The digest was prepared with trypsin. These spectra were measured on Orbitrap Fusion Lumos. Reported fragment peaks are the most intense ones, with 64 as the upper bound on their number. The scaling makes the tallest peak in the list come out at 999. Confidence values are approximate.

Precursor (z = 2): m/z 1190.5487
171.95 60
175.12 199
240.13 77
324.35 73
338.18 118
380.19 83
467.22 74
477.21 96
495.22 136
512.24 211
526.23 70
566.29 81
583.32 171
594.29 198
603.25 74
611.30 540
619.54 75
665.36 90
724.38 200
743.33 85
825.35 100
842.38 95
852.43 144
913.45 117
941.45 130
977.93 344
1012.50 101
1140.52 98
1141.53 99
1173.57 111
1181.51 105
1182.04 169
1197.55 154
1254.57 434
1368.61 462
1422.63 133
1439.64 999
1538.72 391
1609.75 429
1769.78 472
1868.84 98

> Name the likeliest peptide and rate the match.
#1 [-17.0265]-QKGTNVC[+57.0215]AVANGGC[+57.0215]QQLC[+57.0215]LYR	high

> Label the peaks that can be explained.
y1 at 175.12, y2 at 338.18, y5 at 724.38, y6 at 852.43, y8 at 1140.52, y9 at 1197.55, y10 at 1254.57, y11 at 1368.61, y12 at 1439.64, y13 at 1538.72, y14 at 1609.75, y16 at 1868.84, b2 at 240.13, b5 at 512.24, b6 at 611.30, b8 at 842.38, b9 at 941.45, b10 at 1012.50, b17 at 1769.78, y12-NH3 at 1422.63, b4-H2O at 380.19, b5-NH3 at 495.22, b6-NH3 at 594.29, b8-NH3 at 825.35, a6 at 583.32, a9 at 913.45, precursor-NH3 2+ at 1182.04, y8 13C at 1141.53

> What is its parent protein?
Prolow-density lipoprotein receptor-related protein 1 (LRP1, Q07954), residues 2153 to 2173.